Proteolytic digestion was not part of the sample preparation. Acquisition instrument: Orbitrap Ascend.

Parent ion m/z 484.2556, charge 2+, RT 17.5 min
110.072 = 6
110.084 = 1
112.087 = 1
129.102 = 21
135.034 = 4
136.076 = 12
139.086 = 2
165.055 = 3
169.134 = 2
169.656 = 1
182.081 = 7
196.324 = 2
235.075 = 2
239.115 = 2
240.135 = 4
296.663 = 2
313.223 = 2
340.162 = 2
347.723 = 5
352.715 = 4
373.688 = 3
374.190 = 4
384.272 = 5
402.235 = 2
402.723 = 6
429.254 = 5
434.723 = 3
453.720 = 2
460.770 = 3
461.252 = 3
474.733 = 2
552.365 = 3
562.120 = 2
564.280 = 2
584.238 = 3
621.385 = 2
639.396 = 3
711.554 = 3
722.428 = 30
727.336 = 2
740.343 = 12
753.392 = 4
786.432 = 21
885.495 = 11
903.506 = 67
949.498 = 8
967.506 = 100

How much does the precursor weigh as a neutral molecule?
Neutral mass: 966.497 Da; formula: (m/z − 1.00728) × 2.

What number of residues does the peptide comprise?
Length: 8 residues.

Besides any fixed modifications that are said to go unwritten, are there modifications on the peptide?
Yes, the peptide is modified: oxidation on M7.

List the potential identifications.
VKRPASM[+15.9949]Y
Probability correct: 99%

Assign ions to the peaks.
182.081 y1 +Y
584.238 y5
740.343 y6 +R
434.723 y7++ +K
384.272 b3 +VKR
552.365 b5 +PA
639.396 b6 +S
786.432 b7 +M[+15.9949]
402.723 y7-CH4SO++
621.385 b6-H2O
722.428 b7-CH4SO
967.506 parent
112.087 imm(R-NH3)
136.076 imm(Y)

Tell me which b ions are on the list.
b3, b5, b6 and b7.

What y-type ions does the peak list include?
y1, y5, y6 and y7.

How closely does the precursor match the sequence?
Compared with the calculated m/z (484.2551), the error amounts to +1.0 ppm.